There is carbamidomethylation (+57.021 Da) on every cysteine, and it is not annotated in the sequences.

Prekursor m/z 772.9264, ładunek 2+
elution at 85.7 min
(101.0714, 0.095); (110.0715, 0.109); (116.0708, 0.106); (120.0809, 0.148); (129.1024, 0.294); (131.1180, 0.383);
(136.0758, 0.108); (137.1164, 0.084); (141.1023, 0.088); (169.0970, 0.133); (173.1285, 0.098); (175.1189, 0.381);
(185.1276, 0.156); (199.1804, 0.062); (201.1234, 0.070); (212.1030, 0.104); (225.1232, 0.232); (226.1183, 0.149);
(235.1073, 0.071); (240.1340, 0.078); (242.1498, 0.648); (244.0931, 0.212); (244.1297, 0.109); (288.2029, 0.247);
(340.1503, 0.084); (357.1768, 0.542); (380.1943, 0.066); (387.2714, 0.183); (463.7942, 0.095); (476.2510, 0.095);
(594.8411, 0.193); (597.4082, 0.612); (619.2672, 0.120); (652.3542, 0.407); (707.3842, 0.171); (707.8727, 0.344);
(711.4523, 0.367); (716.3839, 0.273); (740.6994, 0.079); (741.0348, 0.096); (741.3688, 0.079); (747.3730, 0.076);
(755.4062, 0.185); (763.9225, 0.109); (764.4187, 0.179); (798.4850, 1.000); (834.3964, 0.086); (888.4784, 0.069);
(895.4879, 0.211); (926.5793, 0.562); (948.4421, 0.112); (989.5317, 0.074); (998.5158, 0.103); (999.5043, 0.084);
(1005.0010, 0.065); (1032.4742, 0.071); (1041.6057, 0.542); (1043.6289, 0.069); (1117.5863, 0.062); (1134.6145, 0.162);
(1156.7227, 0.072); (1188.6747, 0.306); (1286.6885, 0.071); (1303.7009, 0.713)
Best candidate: LQDFDKSNPIVLR, firm, 99%
PTMs: none
Formula: C69H113N19O21
Calculated mass: 1543.8358 Da
Precursor mass error: +1.6 ppm
Species: Homo sapiens
Peak annotations:
y7+ 798.49
y11+ 1303.70
b2+ 242.15
y5+ 597.41
y8+ 926.58
b3+ 357.18
y9+ 1041.61
y11++ 652.35
y1+ 175.12
y6+ 711.45
y12-NH3++ 707.87
y10+ 1188.67
y12++ 716.38
y2+ 288.20
b2-NH3+ 225.12
int. QD 244.09
y10++ 594.84
y3+ 387.27
parent-NH3++ 764.42
y12-H2O++ 707.38
F immonium 120.08
b5+ 619.27
b8+ 948.44
int. DK 244.13
parent-H2O++ 763.92
int. NP 212.10
Q immonium 101.07
y8++ 463.79
b7+ 834.40
b3-NH3+ 340.15
b6+ 747.37

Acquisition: The sample was taken from Homo sapiens. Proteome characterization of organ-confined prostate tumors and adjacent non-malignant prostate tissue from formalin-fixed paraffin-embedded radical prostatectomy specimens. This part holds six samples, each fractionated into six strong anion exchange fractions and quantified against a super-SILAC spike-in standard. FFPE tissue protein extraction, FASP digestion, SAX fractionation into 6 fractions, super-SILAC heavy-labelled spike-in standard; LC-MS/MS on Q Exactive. Sample details: material: prostate tissue, FFPE radical prostatectomy; extract: whole cell protein extract, FASP digest; method: super-SILAC spike-in, SAX fractionation, Q Exactive. Digestion of the proteins employed trypsin. Ions fragmented via HCD.